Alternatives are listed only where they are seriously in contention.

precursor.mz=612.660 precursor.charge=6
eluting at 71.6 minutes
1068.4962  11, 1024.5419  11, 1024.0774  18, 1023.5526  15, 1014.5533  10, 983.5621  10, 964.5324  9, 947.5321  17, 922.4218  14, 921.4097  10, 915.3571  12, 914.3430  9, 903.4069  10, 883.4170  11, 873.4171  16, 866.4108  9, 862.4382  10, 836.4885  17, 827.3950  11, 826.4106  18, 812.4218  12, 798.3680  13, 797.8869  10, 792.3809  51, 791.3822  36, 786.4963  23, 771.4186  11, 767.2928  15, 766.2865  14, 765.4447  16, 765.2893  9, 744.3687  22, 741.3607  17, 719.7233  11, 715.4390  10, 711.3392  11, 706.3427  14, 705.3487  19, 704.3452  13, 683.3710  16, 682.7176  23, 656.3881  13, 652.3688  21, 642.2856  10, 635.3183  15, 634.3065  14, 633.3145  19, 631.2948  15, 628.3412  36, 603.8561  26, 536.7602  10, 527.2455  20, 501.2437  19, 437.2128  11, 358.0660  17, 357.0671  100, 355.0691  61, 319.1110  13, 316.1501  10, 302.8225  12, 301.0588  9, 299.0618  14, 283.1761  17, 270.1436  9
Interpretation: SSLATMAHAQSLVEAQPNVDKLVEDHLAVQSLIR
Match probability: 60%
Alternative assignments: other (prob. 40%)
Observed mass: 3669.916 Da
Identified fragments: b3-H2O (270.14), y18+++ (682.72), b14-NH3++ (705.35), y6 (715.44), y7 (786.50), y18-H2O++ (1014.55), y18++ (1023.55), b11-NH3 (1068.50)

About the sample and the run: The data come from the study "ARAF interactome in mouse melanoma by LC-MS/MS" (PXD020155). Origin (species): Mus musculus. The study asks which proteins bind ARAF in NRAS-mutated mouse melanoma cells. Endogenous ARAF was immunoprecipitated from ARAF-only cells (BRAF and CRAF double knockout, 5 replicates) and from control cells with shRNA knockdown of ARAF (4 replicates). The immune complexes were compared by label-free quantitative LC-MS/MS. Sample conditions: strain: NRAS-mutated mouse melanoma cells; material: cultured melanoma cells; medium: HAM F-12 with 10% fetal bovine serum; extract: anti-ARAF immunoprecipitation, on-bead tryptic digest. The digest was prepared with trypsin. Instrument and fragmentation method: Q Exactive HF-X, HCD.